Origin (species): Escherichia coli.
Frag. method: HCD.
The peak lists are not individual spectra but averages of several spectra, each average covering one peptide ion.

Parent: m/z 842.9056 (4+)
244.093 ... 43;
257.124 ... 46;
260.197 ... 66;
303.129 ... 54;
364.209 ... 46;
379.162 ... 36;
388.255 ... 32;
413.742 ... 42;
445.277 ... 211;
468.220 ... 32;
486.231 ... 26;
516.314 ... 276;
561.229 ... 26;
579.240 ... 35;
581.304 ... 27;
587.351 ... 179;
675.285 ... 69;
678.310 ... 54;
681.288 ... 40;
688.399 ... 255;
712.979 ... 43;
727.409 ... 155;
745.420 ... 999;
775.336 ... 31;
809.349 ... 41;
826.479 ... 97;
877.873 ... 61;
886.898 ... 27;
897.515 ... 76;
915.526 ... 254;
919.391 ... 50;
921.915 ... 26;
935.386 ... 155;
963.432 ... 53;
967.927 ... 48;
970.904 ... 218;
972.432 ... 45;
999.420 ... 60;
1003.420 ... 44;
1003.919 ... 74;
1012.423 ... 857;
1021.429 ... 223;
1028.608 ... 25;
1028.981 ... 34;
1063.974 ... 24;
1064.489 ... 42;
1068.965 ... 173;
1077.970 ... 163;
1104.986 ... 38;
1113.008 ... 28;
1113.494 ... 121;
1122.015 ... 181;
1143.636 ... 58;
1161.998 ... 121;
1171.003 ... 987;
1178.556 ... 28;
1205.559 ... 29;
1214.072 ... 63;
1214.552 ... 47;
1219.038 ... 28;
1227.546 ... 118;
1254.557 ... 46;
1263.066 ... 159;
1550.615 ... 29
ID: DAGYTAVISHRSGET(+79.97)EDATIADLAVGTAAGQIK
Reliability: outside chance, 35%
Runners-up: DAGYTAVIS(+79.97)HRSGETEDATIADLAVGTAAGQIK (outside chance, 30%); DAGYTAVISHRS(+79.97)GETEDATIADLAVGTAAGQIK (outside chance, 30%)
The fragments leave the site open.
Protein's organism: Escherichia coli
Fragment ions for the leading candidate:
244.093 ... 43 = b3;
257.124 ... 46 = int AGQ;
260.197 ... 66 = y2;
303.129 ... 54 = unassigned;
364.209 ... 46 = y8-H2O(2+);
379.162 ... 36 = unassigned;
388.255 ... 32 = y3;
413.742 ... 42 = y9-H2O(2+);
445.277 ... 211 = y4;
468.220 ... 32 = unassigned;
486.231 ... 26 = unassigned;
516.314 ... 276 = y5;
561.229 ... 26 = b6-H2O;
579.240 ... 35 = b6;
581.304 ... 27 = unassigned;
587.351 ... 179 = y6;
675.285 ... 69 = unassigned;
678.310 ... 54 = b7;
681.288 ... 40 = b19(3+);
688.399 ... 255 = y7;
712.979 ... 43 = unassigned;
727.409 ... 155 = y8-H2O;
745.420 ... 999 = y8;
775.336 ... 31 = unassigned;
809.349 ... 41 = unassigned;
826.479 ... 97 = y9-H2O;
877.873 ... 61 = b16(2+);
886.898 ... 27 = unassigned;
897.515 ... 76 = y10-H2O;
915.526 ... 254 = y10;
919.391 ... 50 = unassigned;
921.915 ... 26 = b18-H3PO4(2+);
935.386 ... 155 = b17(2+);
963.432 ... 53 = unassigned;
967.927 ... 48 = unassigned;
970.904 ... 218 = b18(2+);
972.432 ... 45 = b19-H3PO4(2+);
999.420 ... 60 = unassigned;
1003.420 ... 44 = unassigned;
1003.919 ... 74 = unassigned;
1012.423 ... 857 = b19-H2O(2+);
1021.429 ... 223 = b19(2+);
1028.608 ... 25 = y11;
1028.981 ... 34 = b20-H3PO4(2+);
1063.974 ... 24 = unassigned;
1064.489 ... 42 = unassigned;
1068.965 ... 173 = b20-H2O(2+);
1077.970 ... 163 = b20(2+);
1104.986 ... 38 = b21-NH3(2+);
1113.008 ... 28 = unassigned;
1113.494 ... 121 = b21(2+);
1122.015 ... 181 = b22-H3PO4(2+);
1143.636 ... 58 = y12;
1161.998 ... 121 = b22-H2O(2+);
1171.003 ... 987 = b22(2+);
1178.556 ... 28 = b23-H3PO4(2+);
1205.559 ... 29 = unassigned;
1214.072 ... 63 = b24-H3PO4(2+);
1214.552 ... 47 = unassigned;
1219.038 ... 28 = b23-NH3(2+);
1227.546 ... 118 = b23(2+);
1254.557 ... 46 = b24-NH3(2+);
1263.066 ... 159 = b24(2+);
1550.615 ... 29 = unassigned